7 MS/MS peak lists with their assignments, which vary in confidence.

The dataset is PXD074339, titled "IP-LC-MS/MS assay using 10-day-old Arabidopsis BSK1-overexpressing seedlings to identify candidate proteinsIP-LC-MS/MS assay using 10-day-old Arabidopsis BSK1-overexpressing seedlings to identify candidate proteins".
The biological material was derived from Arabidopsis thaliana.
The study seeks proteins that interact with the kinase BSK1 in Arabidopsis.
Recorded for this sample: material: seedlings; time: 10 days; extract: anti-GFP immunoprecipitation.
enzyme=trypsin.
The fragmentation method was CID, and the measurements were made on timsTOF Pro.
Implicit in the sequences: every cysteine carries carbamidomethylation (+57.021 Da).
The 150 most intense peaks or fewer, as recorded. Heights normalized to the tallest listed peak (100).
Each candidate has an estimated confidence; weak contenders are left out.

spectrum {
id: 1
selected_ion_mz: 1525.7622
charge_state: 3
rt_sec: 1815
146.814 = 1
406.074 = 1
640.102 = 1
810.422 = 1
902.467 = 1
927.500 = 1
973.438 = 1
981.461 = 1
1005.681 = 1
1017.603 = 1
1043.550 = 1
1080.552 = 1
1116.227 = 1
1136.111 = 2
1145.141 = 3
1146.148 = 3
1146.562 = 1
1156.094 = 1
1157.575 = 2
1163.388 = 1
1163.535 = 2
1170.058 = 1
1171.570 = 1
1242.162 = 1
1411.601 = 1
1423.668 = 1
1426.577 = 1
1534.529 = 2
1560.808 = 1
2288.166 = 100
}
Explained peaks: 1080.552 = b20(2+), 2288.166 = b21, 927.500 = y8-NH3
Candidate: GTAIKEVPLSIM(ox)SWSPLADFQISYFESLMEFPHAFDIITK - about even, 40% / GTAIKEVPLSIMSWSPLADFQISYFESLM(ox)EFPHAFDIITK - less likely, 20% / other - about even, 40%

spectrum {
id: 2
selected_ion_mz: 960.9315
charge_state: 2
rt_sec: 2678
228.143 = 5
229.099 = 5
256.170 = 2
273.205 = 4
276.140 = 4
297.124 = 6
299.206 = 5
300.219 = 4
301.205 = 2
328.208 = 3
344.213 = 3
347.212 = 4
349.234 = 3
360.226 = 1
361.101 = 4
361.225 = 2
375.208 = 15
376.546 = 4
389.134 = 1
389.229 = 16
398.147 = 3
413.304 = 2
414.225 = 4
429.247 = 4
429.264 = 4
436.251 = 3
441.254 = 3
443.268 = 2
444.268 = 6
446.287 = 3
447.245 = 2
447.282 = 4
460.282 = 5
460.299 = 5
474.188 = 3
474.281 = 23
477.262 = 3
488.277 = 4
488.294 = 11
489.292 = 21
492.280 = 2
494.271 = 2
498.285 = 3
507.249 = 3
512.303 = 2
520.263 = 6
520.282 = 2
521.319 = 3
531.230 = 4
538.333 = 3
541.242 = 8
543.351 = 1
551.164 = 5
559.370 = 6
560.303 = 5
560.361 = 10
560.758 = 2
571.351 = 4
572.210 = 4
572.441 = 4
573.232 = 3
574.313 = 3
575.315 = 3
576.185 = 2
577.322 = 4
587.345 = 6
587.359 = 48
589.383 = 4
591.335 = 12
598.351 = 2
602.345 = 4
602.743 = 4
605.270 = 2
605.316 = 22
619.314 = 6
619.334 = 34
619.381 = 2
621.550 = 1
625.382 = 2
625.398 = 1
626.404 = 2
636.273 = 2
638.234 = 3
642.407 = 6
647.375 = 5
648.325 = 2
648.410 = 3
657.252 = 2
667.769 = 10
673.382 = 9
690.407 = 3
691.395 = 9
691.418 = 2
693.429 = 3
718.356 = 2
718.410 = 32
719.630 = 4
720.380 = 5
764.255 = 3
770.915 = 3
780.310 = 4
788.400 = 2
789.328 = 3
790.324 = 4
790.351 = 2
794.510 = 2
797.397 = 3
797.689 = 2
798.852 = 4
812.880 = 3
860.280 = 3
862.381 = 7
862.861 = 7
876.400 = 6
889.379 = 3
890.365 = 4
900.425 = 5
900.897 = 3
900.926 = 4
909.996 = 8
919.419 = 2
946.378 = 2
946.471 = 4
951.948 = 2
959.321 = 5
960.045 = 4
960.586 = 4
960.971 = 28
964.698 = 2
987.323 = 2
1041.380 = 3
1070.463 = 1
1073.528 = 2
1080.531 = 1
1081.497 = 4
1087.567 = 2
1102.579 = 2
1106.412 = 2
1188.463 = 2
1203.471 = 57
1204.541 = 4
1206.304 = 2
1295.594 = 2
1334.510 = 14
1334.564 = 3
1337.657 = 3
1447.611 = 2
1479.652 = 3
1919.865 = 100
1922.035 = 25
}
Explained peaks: 541.242 = y4, 946.378 = y8, 1106.412 = y9, 1203.471 = y10, 1334.510 = y11, 1447.611 = y12, 256.170 = b3, 474.281 = b5, 587.359 = b6, 718.410 = b7, 789.328 = y13-NH3(2+), 690.407 = a7, 375.208 = internal-VGAF, 389.134 = internal-MPC
Candidate: VVGAFIMPCGTCSYCAK - about even, 60% / other - about even, 40%

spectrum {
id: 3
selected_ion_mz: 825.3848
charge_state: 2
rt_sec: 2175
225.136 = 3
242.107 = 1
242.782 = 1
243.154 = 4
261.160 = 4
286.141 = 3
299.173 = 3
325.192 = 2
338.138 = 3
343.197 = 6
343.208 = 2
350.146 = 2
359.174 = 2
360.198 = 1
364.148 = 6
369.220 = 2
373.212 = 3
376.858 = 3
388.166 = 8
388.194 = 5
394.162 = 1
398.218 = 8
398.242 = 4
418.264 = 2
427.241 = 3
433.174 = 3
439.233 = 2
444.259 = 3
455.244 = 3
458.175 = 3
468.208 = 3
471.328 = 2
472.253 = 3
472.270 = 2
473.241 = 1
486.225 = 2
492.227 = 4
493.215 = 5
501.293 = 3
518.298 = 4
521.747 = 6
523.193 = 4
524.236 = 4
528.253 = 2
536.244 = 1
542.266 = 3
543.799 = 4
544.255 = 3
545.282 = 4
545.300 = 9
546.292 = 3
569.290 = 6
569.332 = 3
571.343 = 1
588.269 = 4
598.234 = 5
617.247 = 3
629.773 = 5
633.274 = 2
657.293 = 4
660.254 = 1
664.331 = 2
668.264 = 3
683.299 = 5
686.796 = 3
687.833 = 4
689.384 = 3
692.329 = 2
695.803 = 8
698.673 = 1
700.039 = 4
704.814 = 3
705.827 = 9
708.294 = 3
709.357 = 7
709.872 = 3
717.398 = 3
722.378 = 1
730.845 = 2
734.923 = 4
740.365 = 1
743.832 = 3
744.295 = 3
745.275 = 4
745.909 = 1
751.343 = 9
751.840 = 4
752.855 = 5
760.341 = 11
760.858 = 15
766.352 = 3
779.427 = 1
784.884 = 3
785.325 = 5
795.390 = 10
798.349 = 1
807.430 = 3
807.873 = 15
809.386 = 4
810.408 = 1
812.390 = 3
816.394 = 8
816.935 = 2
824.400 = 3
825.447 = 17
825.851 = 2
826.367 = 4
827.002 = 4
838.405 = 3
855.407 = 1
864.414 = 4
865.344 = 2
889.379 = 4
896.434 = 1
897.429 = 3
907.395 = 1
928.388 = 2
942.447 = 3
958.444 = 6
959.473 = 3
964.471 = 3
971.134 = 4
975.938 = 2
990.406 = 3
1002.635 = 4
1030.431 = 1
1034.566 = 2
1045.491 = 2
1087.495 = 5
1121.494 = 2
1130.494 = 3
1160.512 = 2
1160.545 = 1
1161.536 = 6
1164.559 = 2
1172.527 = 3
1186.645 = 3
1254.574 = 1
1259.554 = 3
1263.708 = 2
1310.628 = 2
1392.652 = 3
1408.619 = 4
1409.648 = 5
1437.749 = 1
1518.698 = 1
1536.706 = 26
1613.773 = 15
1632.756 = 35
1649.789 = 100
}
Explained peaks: 261.160 = y2, 398.218 = y3, 545.282 = y4, 795.390 = y6, 958.444 = y7, 1045.491 = y8, 1160.512 = y9, 1408.619 = y11, 704.814 = y11(2+), 1536.706 = y12, 343.197 = b3, 692.329 = b6, 855.407 = b7, 528.253 = y4-NH3, 695.803 = y11-H2O(2+), 1518.698 = y12-H2O, 760.341 = y12-NH3(2+), 325.192 = b3-H2O, 472.253 = b4-H2O, 473.241 = b4-NH3, 588.269 = b5-NH3, 1087.495 = b9-H2O, 686.796 = b11-NH3(2+), 743.832 = b12-NH3(2+), 664.331 = a6, 816.394 = prec-H2O(2+)
Candidate: LQTFDSYSYFHNK - almost certain, 99%
Formula: C77H104N18O23; Cleavages seen: 10 of 12; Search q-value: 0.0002

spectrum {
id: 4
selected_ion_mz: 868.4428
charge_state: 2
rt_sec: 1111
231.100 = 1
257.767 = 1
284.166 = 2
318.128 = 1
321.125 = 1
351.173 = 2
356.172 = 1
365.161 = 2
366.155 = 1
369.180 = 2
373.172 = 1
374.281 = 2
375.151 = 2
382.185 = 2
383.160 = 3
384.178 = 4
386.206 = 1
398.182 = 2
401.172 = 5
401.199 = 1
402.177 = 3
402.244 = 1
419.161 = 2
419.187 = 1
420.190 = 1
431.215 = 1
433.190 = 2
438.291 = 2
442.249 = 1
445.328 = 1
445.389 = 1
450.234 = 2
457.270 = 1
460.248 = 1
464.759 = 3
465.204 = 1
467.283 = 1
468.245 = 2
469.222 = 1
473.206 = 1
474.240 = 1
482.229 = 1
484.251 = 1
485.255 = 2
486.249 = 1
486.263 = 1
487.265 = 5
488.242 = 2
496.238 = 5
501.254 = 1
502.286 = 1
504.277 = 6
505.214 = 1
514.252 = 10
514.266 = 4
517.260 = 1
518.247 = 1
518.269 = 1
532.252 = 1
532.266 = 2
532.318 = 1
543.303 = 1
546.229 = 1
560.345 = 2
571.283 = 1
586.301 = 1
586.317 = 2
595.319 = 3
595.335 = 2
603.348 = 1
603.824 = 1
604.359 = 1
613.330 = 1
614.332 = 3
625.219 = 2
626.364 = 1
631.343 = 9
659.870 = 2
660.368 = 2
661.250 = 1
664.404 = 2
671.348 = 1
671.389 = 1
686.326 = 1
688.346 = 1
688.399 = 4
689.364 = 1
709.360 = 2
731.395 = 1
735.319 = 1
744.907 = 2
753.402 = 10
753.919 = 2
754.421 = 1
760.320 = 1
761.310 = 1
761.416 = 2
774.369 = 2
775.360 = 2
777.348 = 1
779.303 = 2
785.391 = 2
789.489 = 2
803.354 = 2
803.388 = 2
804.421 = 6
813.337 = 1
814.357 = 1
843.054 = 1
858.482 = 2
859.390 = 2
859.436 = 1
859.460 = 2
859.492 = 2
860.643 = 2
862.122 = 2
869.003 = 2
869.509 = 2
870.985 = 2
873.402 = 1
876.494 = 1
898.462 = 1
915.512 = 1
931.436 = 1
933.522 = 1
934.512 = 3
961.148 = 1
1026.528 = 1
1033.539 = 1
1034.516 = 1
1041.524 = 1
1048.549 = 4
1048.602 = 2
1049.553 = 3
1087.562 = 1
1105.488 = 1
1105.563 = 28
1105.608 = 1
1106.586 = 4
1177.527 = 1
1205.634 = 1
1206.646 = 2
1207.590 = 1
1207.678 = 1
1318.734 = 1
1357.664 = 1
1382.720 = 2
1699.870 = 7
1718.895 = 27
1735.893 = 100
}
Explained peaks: 374.281 = y3, 560.345 = y5, 688.399 = y6, 876.494 = y8, 933.522 = y9, 1048.549 = y10, 1105.563 = y11, 753.402 = y15(2+), 231.100 = b2, 318.128 = b3, 419.187 = b4, 532.266 = b5, 631.343 = b6, 688.346 = b7, 803.388 = b8, 671.389 = y6-NH3, 858.482 = y8-H2O, 859.460 = y8-NH3, 915.512 = y9-H2O, 1087.562 = y11-H2O, 401.172 = b4-H2O, 514.252 = b5-H2O, 613.330 = b6-H2O, 859.436 = prec-H2O(2+), 1735.893 = prec, 420.190 = b4 iso1, 1049.553 = y10 iso1
Candidate: ETSTIVGDGSTQDAVKK - almost certain, 99%
Formula: C71H122N20O30; Cleavages seen: 11 of 16; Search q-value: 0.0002; From protein: Chaperonin 60 subunit beta 1, chloroplastic (CPN60B1, P21240); Location: 382-398; Species: Arabidopsis thaliana

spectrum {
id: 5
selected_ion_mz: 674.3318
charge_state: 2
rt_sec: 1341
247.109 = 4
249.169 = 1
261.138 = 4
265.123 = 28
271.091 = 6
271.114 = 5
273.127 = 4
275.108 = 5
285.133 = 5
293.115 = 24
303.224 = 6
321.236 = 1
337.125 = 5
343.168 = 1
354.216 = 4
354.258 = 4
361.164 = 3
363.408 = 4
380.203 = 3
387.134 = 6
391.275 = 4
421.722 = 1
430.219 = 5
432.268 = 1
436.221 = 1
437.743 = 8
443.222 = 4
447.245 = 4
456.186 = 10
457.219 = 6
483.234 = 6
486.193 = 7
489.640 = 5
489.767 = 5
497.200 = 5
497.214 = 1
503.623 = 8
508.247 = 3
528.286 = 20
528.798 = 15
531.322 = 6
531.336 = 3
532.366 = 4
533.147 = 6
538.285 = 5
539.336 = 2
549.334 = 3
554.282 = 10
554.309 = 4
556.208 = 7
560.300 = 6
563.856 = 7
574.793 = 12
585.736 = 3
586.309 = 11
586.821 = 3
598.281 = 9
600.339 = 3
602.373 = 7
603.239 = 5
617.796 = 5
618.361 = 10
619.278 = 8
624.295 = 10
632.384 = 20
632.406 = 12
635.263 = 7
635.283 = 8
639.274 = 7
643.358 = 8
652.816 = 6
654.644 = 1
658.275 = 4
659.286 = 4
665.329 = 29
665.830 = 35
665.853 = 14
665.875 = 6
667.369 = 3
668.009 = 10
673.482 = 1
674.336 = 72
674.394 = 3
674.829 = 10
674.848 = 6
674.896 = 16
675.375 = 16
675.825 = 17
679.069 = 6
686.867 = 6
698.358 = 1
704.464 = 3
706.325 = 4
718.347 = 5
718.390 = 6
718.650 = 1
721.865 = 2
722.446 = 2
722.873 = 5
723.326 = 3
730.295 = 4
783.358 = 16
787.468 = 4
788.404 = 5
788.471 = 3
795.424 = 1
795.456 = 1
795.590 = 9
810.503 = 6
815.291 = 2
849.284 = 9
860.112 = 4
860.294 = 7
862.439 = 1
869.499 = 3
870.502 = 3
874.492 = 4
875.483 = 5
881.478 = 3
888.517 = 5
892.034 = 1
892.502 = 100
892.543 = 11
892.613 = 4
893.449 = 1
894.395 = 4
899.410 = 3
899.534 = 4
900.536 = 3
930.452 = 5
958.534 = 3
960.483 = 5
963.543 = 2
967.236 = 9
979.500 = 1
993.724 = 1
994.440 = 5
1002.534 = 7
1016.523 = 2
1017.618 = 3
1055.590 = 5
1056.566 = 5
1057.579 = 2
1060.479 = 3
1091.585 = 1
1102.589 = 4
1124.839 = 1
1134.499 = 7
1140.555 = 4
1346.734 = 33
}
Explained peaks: 432.268 = y3, 531.322 = y4, 632.384 = y5, 795.456 = y6, 892.502 = y7, 528.286 = y8(2+), 293.115 = b2, 456.186 = b3, 874.492 = y7-H2O, 875.483 = y7-NH3, 437.743 = y7-H2O(2+), 275.108 = b2-H2O, 265.123 = a2, 665.329 = prec-H2O(2+), 665.830 = prec-NH3(2+), 674.336 = prec(2+), 718.390 = internal-PYTVEK
Candidate: EYYPYTVEKR - highly likely, 90%
Formula: C63H90N14O19; Cleavages seen: 6 of 9; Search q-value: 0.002; From protein: Outer envelope pore protein 16-3, chloroplastic/mitochondrial (OEP163, O48528); Location: 145-154; Species: Arabidopsis thaliana

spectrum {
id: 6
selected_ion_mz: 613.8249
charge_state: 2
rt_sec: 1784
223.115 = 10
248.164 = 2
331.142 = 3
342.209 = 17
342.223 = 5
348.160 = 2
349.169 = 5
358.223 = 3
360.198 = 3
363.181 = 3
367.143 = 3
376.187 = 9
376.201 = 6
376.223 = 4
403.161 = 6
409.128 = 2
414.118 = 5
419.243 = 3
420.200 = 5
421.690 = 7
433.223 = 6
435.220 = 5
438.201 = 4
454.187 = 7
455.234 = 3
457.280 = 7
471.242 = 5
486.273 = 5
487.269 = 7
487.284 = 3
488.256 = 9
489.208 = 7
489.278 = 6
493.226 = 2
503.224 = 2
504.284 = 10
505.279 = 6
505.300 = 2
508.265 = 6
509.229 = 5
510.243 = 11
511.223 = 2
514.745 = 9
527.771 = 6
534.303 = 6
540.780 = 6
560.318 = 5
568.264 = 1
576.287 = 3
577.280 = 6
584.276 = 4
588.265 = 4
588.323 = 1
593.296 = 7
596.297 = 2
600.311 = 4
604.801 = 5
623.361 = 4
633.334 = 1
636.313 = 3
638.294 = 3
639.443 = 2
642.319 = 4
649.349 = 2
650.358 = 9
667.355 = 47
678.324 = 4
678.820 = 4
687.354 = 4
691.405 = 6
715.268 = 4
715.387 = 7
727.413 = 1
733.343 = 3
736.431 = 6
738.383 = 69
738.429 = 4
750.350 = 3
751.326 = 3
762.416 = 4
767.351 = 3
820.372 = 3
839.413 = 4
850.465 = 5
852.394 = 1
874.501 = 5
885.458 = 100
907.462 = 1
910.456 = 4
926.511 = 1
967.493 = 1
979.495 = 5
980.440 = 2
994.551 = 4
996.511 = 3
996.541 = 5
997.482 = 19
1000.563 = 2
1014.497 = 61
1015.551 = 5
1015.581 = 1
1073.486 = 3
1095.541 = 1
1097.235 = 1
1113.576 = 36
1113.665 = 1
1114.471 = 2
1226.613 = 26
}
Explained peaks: 248.164 = y2, 376.223 = y3, 504.284 = y4, 667.355 = y5, 738.383 = y6, 885.458 = y7, 1014.497 = y8, 1113.576 = y9, 342.209 = b3, 489.278 = b4, 560.318 = b5, 979.495 = b8, 486.273 = y4-H2O, 649.349 = y5-H2O, 996.511 = y8-H2O, 997.482 = y8-NH3, 1095.541 = y9-H2O, 348.160 = internal-EFA, 510.243 = internal-FAYQ, 511.223 = internal-EFAY
Candidate: IVEFAYQQTK - almost certain, 99%
Formula: C57H87N13O17; Cleavages seen: 8 of 9; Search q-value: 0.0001

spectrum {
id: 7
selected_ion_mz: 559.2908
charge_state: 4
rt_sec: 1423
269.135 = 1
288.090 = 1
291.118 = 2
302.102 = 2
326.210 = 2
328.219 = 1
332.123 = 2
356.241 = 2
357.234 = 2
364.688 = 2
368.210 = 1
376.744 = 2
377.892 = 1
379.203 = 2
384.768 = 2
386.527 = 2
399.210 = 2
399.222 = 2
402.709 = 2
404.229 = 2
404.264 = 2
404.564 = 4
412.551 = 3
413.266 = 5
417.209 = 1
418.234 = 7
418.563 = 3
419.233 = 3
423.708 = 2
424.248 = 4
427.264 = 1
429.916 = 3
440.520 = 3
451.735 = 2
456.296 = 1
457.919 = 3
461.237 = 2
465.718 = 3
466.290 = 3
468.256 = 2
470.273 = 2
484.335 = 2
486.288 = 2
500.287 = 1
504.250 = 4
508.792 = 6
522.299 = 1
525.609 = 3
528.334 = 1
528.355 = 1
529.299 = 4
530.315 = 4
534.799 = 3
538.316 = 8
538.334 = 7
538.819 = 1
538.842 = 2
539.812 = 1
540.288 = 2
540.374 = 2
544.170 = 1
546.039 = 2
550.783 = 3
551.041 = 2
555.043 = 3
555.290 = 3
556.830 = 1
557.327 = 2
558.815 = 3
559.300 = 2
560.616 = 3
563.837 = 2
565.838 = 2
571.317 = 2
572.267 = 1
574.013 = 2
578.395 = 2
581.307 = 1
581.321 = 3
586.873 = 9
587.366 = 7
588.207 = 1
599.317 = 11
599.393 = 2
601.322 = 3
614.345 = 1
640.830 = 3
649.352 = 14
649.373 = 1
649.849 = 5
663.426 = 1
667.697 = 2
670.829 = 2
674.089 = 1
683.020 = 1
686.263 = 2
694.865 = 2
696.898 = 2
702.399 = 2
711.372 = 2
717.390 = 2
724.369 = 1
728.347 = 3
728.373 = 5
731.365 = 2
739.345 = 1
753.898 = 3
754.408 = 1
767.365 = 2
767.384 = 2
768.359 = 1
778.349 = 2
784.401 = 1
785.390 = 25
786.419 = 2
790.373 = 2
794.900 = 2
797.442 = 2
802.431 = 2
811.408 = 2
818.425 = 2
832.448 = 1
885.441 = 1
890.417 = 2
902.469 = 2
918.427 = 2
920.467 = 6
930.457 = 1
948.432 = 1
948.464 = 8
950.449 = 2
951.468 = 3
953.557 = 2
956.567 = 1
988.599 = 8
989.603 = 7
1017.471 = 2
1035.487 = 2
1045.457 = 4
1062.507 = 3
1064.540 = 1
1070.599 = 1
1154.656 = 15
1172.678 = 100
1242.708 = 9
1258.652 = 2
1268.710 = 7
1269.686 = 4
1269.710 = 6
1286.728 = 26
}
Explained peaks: 413.266 = y7(2+), 988.599 = y8, 538.316 = y9(2+), 1172.678 = y10, 1286.728 = y11, 753.898 = y13(2+), 818.425 = y14(2+), 599.317 = b5, 728.347 = b6, 364.688 = b6(2+), 785.390 = b7, 948.464 = b8, 1062.507 = b9, 486.288 = y8-NH3(2+), 529.299 = y9-H2O(2+), 1154.656 = y10-H2O, 1268.710 = y11-H2O, 1269.686 = y11-NH3, 466.290 = b4-H2O, 581.307 = b5-H2O, 767.365 = b7-H2O, 930.457 = b8-H2O, 465.718 = b8-H2O(2+), 1045.457 = b9-NH3, 357.234 = a3, 555.043 = prec-NH3(4+), 559.300 = prec(4+), 302.102 = internal-DEG, 538.819 = y9(2+) iso1, 555.290 = prec-NH3(4+) iso1, 989.603 = y8 iso1, 1269.710 = y11-H2O iso1
Candidate: ERVVDEGYNPSYGARPLRR - highly likely, 90%
Formula: C96H152N32O30; Cleavages seen: 8 of 18; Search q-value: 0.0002